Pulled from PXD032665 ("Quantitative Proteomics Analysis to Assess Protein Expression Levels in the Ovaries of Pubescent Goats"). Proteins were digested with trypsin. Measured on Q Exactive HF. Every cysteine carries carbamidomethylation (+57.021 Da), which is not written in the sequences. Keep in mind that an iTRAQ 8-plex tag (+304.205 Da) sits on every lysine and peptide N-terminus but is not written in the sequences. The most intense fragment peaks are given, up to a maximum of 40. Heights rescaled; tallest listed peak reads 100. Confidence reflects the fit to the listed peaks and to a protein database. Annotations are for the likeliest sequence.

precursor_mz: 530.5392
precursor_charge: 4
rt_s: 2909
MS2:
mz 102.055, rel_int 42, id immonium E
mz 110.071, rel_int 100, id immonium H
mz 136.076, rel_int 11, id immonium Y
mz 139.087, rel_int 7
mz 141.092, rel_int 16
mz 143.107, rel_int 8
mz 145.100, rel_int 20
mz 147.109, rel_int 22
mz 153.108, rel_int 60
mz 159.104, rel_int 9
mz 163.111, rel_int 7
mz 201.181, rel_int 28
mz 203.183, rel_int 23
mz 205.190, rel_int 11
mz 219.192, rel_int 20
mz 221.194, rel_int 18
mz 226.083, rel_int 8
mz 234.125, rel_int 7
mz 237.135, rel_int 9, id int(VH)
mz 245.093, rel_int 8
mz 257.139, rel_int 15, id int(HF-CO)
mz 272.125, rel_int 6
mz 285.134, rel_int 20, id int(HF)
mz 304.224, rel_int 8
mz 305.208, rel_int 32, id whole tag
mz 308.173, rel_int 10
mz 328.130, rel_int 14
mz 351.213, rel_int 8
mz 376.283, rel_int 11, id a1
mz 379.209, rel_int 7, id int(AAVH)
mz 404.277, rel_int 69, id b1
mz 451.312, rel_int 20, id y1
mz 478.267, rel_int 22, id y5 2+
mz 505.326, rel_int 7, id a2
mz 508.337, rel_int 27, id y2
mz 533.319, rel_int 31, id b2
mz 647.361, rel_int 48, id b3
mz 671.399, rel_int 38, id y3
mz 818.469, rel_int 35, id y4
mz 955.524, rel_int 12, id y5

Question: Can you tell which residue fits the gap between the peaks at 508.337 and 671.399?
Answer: The residue mass of tyrosine (Y) is 163.063, which matches the gap of 163.062.

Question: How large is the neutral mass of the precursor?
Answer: 2118.128 Da, which is the difference m/z − 1.00728 multiplied by 4.

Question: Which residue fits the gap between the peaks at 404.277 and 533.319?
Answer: The step is 129.042; glutamate (E) has residue mass 129.043 and matches it.

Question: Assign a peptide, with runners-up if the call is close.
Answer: {"VENFEAAVHFYGK": "confident, 99%"}

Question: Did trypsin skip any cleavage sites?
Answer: None present.

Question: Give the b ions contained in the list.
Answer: b1, b2 and b3.